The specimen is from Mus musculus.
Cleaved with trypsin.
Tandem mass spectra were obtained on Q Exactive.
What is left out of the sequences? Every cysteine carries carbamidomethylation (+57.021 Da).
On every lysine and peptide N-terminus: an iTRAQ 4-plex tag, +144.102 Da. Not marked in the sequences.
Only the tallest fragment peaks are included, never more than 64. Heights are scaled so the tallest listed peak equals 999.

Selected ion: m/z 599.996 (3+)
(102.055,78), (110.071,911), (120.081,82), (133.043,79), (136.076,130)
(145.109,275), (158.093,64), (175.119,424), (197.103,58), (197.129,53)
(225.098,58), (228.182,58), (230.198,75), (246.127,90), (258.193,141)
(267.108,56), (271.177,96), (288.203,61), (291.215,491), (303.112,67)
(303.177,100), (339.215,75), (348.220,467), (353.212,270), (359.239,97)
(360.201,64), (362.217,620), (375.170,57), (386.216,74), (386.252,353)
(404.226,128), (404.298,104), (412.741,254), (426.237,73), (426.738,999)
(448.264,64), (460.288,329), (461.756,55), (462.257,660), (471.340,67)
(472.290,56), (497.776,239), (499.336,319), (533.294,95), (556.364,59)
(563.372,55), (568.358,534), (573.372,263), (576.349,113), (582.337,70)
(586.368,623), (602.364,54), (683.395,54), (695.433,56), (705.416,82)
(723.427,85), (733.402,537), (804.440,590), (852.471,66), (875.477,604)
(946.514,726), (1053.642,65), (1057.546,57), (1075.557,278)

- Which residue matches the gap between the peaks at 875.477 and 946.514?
  The observed gap, 71.037, agrees with the residue mass of alanine (A), 71.037.

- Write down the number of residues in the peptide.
  15 residues in total.

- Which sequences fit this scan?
  LQISHEAAACITALR, 0.99

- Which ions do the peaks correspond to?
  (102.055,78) immonium E, (110.071,911) immonium H, (120.081,82) none, (133.043,79) immonium C(cam), (136.076,130) none
(145.109,275) whole tag, (158.093,64) y1-NH3, (175.119,424) y1, (197.103,58) internal SH-CO, (197.129,53) none
(225.098,58) internal SH, (228.182,58) none, (230.198,75) a1, (246.127,90) none, (258.193,141) b1
(267.108,56) internal HE, (271.177,96) y2-NH3, (288.203,61) y2, (291.215,491) none, (303.112,67) internal AAC
(303.177,100) none, (339.215,75) none, (348.220,467) none, (353.212,270) b5-H2O^2, (359.239,97) y3
(360.201,64) none, (362.217,620) b5^2, (375.170,57) internal CIT, (386.216,74) none, (386.252,353) b2
(404.226,128) none, (404.298,104) none, (412.741,254) none, (426.237,73) none, (426.738,999) b6^2
(448.264,64) none, (460.288,329) y4, (461.756,55) none, (462.257,660) b7^2, (471.340,67) a3
(472.290,56) none, (497.776,239) b8^2, (499.336,319) b3, (533.294,95) b9^2, (556.364,59) none
(563.372,55) none, (568.358,534) b4-H2O, (573.372,263) y5, (576.349,113) none, (582.337,70) none
(586.368,623) b4, (602.364,54) none, (683.395,54) none, (695.433,56) a5, (705.416,82) b5-H2O
(723.427,85) b5, (733.402,537) y6, (804.440,590) y7, (852.471,66) b6, (875.477,604) y8
(946.514,726) y9, (1053.642,65) none, (1057.546,57) y10-H2O, (1075.557,278) y10

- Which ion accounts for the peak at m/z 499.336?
  The m/z 499.336 peak is b3, meaning the first 3 residues (LQI), charge 1+.